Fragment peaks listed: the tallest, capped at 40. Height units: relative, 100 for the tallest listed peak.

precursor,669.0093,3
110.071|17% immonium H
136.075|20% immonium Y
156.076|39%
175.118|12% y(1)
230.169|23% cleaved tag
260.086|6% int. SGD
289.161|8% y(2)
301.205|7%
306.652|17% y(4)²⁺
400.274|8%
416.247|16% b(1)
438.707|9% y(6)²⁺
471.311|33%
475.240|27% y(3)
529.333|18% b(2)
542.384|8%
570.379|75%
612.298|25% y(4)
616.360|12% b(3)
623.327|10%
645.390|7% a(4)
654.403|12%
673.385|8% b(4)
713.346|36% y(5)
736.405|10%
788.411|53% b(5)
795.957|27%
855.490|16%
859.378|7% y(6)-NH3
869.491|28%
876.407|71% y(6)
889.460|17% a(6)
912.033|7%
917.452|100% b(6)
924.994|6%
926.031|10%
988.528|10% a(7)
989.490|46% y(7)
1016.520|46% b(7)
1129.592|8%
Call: [TMT6plex]-WLSGDEVIYTHWNR
Confidence: near certain, 99%
Mods: a TMT 6/10/11-plex tag on the N-terminus
Formula: C90[13C]4H134N23[15N]O25
Calculated monoisotopic mass: 2004.0057 Da
Error: +0.2 ppm
Share of listed intensity explained: 67%
Protein match: C-type mannose receptor 2 (Mrc2, Q64449)
Position in protein: 594-607
Species: Mus musculus

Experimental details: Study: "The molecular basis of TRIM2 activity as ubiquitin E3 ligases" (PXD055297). The study's record names Homo sapiens and Mus musculus. Conditions of this sample: method: TMT isobaric labelling, high pH reversed-phase fractionation, nanoLC-MS/MS DDA; fraction: fraction 3. Protein digestion was performed with trypsin. The spectra were recorded with HCD fragmentation.